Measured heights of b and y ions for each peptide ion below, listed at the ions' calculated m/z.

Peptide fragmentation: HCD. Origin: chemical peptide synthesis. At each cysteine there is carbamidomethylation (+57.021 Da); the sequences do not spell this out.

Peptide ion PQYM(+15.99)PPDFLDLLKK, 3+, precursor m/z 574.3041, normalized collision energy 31
147.113 / 36 = y1
226.119 / 32 = b2
275.208 / 21 = y2
365.247 / 16 = y6 2+
388.292 / 12 = y3
389.182 / 22 = b3
438.781 / 14 = y7 2+
501.376 / 16 = y4
536.217 / 100 = b4
544.821 / 9 = y9 2+
593.348 / 83 = y10 2+
616.403 / 69 = y5
633.270 / 14 = b5
729.487 / 31 = y6
748.397 / 17 = y12 2+
845.350 / 35 = b7
876.555 / 17 = y7
991.582 / 16 = y8
992.418 / 14 = b8
1088.635 / 15 = y9
1185.688 / 17 = y10

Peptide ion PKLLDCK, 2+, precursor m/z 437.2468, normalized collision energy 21
147.113 / 8 = y1
226.155 / 46 = b2
307.143 / 46 = y2
339.239 / 17 = b3
388.720 / 21 = y6 2+
422.170 / 12 = y3
452.323 / 5 = b4
535.254 / 26 = y4
567.350 / 31 = b5
648.339 / 100 = y5
727.381 / 4 = b6
776.433 / 13 = y6

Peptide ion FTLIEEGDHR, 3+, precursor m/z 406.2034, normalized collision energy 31
156.593 / 4 = y2 2+
175.119 / 18 = y1
214.106 / 1 = y3 2+
242.617 / 5 = y4 2+
249.123 / 14 = b2
307.138 / 2 = y5 2+
312.178 / 100 = y2
362.207 / 1 = b3
371.659 / 6 = y6 2+
427.205 / 3 = y3
428.201 / 18 = y7 2+
484.226 / 26 = y4
484.743 / 5 = y8 2+
535.267 / 3 = y9 2+
604.334 / 1 = b5
613.269 / 44 = y5
742.311 / 87 = y6
855.396 / 32 = y7
968.480 / 1 = y8

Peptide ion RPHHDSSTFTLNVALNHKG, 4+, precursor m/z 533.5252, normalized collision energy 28
204.134 / 3 = y2
254.161 / 13 = b2
264.643 / 3 = b4 2+
320.182 / 2 = y6 2+
322.157 / 7 = b5 2+
341.193 / 5 = y3
365.673 / 2 = b6 2+
369.716 / 5 = y7 2+
391.220 / 5 = b3
426.738 / 5 = y8 2+
455.236 / 7 = y4
459.712 / 7 = b8 2+
528.279 / 7 = b4
533.804 / 100 = y10 2+
568.320 / 12 = y5
583.771 / 23 = b10 2+
639.357 / 27 = y6
640.313 / 8 = b11 2+
697.334 / 19 = b12 2+
738.426 / 9 = y7
852.469 / 13 = y8

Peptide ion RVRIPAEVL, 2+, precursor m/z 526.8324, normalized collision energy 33
132.102 / 14 = y1
231.170 / 12 = y2
256.177 / 1 = b2
263.185 / 1 = b4 2+
311.711 / 1 = b5 2+
347.230 / 6 = b6 2+
411.751 / 100 = b7 2+
461.285 / 23 = b8 2+
525.362 / 3 = b4
528.303 / 7 = y5
641.387 / 3 = y6
797.488 / 2 = y7
896.556 / 6 = y8